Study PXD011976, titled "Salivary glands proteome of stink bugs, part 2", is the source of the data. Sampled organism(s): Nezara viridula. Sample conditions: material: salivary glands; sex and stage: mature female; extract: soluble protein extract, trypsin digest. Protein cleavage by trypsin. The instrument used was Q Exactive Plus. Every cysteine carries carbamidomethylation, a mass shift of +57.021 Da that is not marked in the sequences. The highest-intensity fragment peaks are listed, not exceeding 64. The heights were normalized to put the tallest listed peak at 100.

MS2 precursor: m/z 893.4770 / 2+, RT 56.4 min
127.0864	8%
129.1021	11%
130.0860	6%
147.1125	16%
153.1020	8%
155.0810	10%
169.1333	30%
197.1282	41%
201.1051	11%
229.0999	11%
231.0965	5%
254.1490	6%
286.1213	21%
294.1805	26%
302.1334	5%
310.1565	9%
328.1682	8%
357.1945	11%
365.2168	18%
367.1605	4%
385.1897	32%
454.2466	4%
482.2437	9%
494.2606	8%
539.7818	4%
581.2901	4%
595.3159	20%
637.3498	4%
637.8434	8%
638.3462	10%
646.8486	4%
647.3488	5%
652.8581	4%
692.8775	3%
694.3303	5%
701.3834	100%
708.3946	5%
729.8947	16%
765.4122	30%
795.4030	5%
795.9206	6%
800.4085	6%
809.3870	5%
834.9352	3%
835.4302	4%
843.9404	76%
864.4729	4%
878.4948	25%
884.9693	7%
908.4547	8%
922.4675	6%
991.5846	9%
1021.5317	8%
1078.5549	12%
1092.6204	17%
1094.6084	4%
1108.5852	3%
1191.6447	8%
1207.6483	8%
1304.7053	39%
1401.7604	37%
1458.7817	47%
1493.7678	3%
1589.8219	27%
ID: VPMGPPDTILGITEAFK
Assignment confidence: high
PTMs: none
Calculated mass: 1784.9383 Da
Intensity explained: 87%
Cleavages seen: 16 of 16
Protein match: Aspartate aminotransferase (NEZAVI_LOCUS2797, A0A9P0E144)
Observed mass: 1784.939 Da
Order taken from the database: none
Labelled peaks: 147.1125 -> y1 +K, 294.1805 -> y2 +F, 365.2168 -> y3 +A, 494.2606 -> y4 +E, 708.3946 -> y6 +IT, 765.4122 -> y7 +G, 878.4948 -> y8 +L, 991.5846 -> y9 +I, 1092.6204 -> y10 +T, 1207.6483 -> y11 +D, 1304.7053 -> y12 +P, 652.8581 -> y12 2+, 1401.7604 -> y13 +P, 701.3834 -> y13 2+, 1458.7817 -> y14 +G, 729.8947 -> y14 2+, 1589.8219 -> y15 +M, 843.9404 -> y16 2+ +P, 197.1282 -> b2 +VP, 328.1682 -> b3 +M, 385.1897 -> b4 +G, 482.2437 -> b5 +P, 908.4547 -> b9, 1021.5317 -> b10 +L, 1078.5549 -> b11 +G, 1191.6447 -> b12 +I, 129.1021 -> y1-H2O, 130.0860 -> y1-NH3, 692.8775 -> y13-NH3 2+, 834.9352 -> y16-H2O 2+, 835.4302 -> y16-NH3 2+, 310.1565 -> b3-H2O, 169.1333 -> a2, 357.1945 -> a4, 454.2466 -> a5, 884.9693 -> p-NH3 2+, 127.0864 -> int(GP-CO), 155.0810 -> int(GP), 201.1051 -> int(PM-CO), 229.0999 -> int(PM), 231.0965 -> int(TE), 286.1213 -> int(PMG), 302.1334 -> int(TEA), 367.1605 -> int(GPPD), 637.3498 -> int(PPDTIL)